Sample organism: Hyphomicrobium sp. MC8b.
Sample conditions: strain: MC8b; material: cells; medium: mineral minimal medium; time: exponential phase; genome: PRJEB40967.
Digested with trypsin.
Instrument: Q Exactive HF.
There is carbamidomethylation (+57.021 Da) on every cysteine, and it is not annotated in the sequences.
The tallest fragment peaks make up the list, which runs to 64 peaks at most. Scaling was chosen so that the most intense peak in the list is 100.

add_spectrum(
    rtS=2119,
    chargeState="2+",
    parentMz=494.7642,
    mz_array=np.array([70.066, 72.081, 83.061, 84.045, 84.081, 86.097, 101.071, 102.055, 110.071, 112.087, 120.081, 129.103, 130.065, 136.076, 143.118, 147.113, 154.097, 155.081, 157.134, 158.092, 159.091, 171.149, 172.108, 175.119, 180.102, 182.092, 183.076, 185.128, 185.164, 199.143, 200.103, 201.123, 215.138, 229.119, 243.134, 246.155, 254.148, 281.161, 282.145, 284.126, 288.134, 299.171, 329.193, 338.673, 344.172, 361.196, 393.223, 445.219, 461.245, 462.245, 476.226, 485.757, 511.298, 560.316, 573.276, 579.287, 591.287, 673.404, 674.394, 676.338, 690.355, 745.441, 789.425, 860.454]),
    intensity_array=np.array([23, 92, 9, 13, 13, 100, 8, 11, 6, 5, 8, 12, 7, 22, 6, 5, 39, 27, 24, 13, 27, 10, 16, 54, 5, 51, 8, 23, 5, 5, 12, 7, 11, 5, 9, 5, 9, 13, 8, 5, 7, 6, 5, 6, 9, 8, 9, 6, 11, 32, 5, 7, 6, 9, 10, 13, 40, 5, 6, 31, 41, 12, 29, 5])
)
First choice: QAVVETWR, confident, 99%
Molecular formula: C44H69N13O13 | Theoretical neutral mass: 987.5138 Da | Explained intensity: 53%
Assigned peaks: 72.08 (imm(V)); 84.05 (imm(E-18)); 101.07 (a1); 102.06 (imm(E)); 112.09 (imm(R-17)); 158.09 (y1-17); 159.09 (imm(W)); 171.15 (internal-VV-28); 172.11 (a2); 175.12 (y1); 182.09 (b2-18); 183.08 (b2-17); 199.14 (internal-VV); 200.10 (b2); 201.12 (internal-VE-28); 229.12 (internal-VE); 281.16 (b3-18); 282.15 (b3-17); 288.13 (internal-TW); 299.17 (b3); 344.17 (y2-17); 361.20 (y2); 445.22 (y3-17); 462.25 (y3); 485.76 (precursor-18^2+); 573.28 (y4-18); 591.29 (y4); 690.36 (y5); 789.43 (y6); 860.45 (y7)